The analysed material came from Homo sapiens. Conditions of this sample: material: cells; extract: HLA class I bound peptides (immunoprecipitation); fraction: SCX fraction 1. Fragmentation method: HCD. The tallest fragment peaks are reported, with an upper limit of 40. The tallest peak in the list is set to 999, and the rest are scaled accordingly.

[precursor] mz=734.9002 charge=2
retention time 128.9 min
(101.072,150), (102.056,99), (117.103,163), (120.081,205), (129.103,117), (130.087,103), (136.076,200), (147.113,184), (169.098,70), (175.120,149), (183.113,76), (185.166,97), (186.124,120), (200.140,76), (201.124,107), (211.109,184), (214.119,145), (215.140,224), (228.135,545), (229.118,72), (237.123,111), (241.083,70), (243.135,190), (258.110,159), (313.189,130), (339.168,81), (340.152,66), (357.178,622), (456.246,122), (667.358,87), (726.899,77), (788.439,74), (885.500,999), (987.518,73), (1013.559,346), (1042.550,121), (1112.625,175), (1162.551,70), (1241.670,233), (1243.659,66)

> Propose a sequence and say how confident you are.
1) VQQ(deam)VQPAMQAVIR - confident, 99%

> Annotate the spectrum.
101.072 → immonium Q
169.098 → int(PA)
175.120 → y1
200.140 → a2
201.124 → int(Q(deam)V-CO)
211.109 → b2-NH3
228.135 → b2
229.118 → int(Q(deam)V)
258.110 → int(QQ(deam))
339.168 → b3-H2O
340.152 → b3-NH3
357.178 → b3
456.246 → b4
788.439 → y7
885.500 → y8
1013.559 → y9
1112.625 → y10
1241.670 → y11

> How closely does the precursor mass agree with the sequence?
The calculated m/z comes out at 734.9007, for an error of -0.6 ppm.

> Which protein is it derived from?
Protein Niban 2 (NIBAN2, Q96TA1), residues 294 to 306.